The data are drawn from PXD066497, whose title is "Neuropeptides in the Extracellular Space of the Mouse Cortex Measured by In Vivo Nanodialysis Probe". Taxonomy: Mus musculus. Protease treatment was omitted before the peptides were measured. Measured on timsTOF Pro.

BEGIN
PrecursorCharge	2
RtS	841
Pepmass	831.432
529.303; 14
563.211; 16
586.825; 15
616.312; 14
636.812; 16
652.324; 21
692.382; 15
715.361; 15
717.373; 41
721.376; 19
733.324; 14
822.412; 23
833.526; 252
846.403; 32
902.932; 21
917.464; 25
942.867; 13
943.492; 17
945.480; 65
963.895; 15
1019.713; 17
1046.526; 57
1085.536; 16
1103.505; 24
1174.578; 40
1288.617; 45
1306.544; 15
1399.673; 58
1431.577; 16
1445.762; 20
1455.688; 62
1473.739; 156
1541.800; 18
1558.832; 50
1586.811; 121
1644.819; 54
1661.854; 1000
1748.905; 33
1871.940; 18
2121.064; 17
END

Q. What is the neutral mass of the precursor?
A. It comes to 1660.849 Da, via (m/z − 1.00728) × 2.

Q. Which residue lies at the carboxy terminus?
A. The residue is glycine (G).

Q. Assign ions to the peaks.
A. 717.37 is y8, 1445.76 is y15, 563.21 is b5, 733.32 is b7, 846.40 is b8, 945.48 is b9, 1046.53 is b10, 1174.58 is b12, 1288.62 is b13, 1473.74 is b15, 1586.81 is b16, 1085.54 is b11-H2O, 1399.67 is b14-NH3, 1558.83 is a16, 822.41 is p-H2O^2, 1661.85 is p

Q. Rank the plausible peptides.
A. [+42.0106]-SSCSRVALVTGANKGIG
Conf.: 99%

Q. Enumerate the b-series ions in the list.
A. b5, b7, b8, b9, b10, b12, b13, b15 and b16.

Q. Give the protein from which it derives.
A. Carbonyl reductase [NADPH] 3 (Cbr3, Q8K354), residues 2 to 18.

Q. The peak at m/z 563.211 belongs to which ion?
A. m/z 563.211 is b5: the first 5 residues (SSCSR), charge 1+.

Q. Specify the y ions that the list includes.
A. y8 and y15.